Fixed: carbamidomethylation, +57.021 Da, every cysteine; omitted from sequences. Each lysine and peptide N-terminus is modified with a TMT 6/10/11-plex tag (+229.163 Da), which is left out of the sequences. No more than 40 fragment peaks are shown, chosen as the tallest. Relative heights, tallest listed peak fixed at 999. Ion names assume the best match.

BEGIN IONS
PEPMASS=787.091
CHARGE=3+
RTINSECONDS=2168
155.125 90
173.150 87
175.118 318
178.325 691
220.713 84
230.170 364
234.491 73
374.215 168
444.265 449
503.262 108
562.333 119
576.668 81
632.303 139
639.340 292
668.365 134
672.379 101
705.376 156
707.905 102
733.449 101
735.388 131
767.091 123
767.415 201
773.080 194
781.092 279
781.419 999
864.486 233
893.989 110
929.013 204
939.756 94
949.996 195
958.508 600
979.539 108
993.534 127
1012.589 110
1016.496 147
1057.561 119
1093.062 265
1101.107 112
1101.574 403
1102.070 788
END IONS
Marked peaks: 175.12 y1; 230.17 cleaved tag; 374.22 y3; 444.27 b2; 503.26 y4; 632.30 y5; 639.34 y14 3+; 672.38 b7 2+; 707.91 b8 2+; 781.09 precursor-H2O 3+; 781.42 precursor-NH3 3+; 864.49 b11 2+; 893.99 y13 2+; 929.01 b12 2+; 950.00 y14-NH3 2+; 958.51 y14 2+; 993.53 b13 2+; 1016.50 y9; 1057.56 b14 2+; 1093.06 b15 2+
Proposed sequence: VDEREKQAALEEEQAR
Chance of being right: 99%
Close rivals: none found
Modified residues: only the fixed ones; Calculated mass: 2358.2545 Da; Matched intensity: 58%; Cleavages seen: 9 of 15; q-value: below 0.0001; Observed mass: 2358.251 Da

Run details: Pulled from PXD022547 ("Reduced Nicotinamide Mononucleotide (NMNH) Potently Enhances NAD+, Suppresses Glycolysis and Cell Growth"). Sample origin: Homo sapiens. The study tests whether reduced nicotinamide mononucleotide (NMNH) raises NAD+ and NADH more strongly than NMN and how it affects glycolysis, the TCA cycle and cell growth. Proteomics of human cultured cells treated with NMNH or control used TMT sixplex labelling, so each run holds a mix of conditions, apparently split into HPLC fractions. Experimental condition: material: cultured cells. Enzymatic digestion was performed using trypsin. The mass spectrometer used was Orbitrap Fusion Lumos, with HCD as the fragmentation method.